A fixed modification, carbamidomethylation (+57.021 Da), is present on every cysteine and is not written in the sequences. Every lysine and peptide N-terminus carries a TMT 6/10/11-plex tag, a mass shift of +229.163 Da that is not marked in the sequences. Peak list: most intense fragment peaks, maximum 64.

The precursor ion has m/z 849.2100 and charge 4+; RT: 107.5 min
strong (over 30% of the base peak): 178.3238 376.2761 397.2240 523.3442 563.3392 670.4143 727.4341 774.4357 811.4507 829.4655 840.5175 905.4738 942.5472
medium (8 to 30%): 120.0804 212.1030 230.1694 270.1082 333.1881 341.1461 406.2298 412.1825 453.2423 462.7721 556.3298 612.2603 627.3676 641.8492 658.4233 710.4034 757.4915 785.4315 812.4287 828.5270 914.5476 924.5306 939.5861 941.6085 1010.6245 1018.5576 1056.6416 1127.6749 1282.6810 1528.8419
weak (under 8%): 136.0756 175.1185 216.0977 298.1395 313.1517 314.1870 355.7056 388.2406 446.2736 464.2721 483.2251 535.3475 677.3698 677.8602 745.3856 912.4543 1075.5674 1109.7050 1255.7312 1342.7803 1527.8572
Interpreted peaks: 376.2761 [y1] | 523.3442 [y2] | 670.4143 [y3] | 727.4341 [y4] | 840.5175 [y5] | 939.5861 [y6] | 1010.6245 [y7] | 388.2406 [b2] | 556.3298 [b4] | 627.3676 [b5] | 829.4655 [b7] | 942.5472 [b8] | 1282.6810 [b12] | 355.7056 [y4-NH3++] | 710.4034 [b6-H2O] | 811.4507 [b7-H2O] | 924.5306 [b8-H2O] | 914.5476 [a8] | 270.1082 [internal PDG] | 341.1461 [internal PDGA] | 412.1825 [internal PDGAA] | 120.0804 [imm F] | 230.1694 [tag ion]
Candidates, best first:
1) TGPAATTLPDGAAAESLVESSEVAVIGFFK [fairly high]
Mods: only the fixed ones
Elemental formula: C147[13C]8H247N33[15N]2O49
Calculated mass: 3392.8121 Da
Precursor error: -0.4 ppm
Matched intensity: 55%
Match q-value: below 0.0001
Protein's organism: Homo sapiens
Order not shown by the fragments: T1-G2, P3-A4, P9-A12, A13-V23

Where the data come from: This sample is of Homo sapiens origin. Recorded for this sample: material: cultured cells. Protein digestion was performed with trypsin. Instrument: Orbitrap Fusion Lumos (fragmentation by HCD).